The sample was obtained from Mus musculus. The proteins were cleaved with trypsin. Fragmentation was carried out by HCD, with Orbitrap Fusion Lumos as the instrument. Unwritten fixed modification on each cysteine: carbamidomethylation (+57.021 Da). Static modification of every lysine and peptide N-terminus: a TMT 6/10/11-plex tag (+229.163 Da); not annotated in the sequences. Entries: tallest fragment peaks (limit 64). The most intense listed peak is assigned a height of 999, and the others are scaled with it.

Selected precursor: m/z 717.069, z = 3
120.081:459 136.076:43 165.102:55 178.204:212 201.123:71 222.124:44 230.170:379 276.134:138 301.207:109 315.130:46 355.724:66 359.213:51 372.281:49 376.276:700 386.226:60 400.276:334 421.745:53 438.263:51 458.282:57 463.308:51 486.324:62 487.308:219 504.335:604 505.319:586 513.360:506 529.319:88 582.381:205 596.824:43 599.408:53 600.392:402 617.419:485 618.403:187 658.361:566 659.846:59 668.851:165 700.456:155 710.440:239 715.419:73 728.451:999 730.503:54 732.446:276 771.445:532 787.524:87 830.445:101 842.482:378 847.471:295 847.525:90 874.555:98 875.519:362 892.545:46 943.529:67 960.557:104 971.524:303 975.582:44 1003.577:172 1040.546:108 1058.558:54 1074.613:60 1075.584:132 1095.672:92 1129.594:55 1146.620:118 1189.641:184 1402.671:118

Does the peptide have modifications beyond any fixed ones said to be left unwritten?
No, there is none to report.

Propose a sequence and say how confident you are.
AVLSQFQADLDNLEK (prob. 99%)

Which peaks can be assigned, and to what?
728.451 → b(5)
376.276 → y(1)
505.319 → y(2)
513.360 → b(3)
120.081 → imm(F)
600.392 → b(4)
230.170 → cleaved tag
875.519 → b(6)
400.276 → b(2)
847.471 → y(5)
732.446 → y(4)
710.440 → b(5)-H2O
487.308 → y(2)-H2O
582.381 → b(4)-H2O
618.403 → y(3)
1189.641 → b(9)
1003.577 → b(7)
700.456 → a(5)
276.134 → int(QF)
1075.584 → y(7)
1146.620 → y(8)
301.207 → b(1)
960.557 → y(6)
830.445 → y(5)-NH3
847.525 → a(6)
715.419 → y(4)-NH3
201.123 → int(LS)
943.529 → y(6)-NH3
1074.613 → b(8)
1129.594 → y(8)-NH3
1058.558 → y(7)-NH3
372.281 → a(2)
315.130 → int(QAD)
975.582 → a(7)

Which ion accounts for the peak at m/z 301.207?
m/z 301.207 is identified as b(1), representing the first residue (A), charge 1+.

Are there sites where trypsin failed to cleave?
The peptide contains none.

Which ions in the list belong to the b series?
b1, b2, b3, b4, b5, b6, b7, b8 and b9.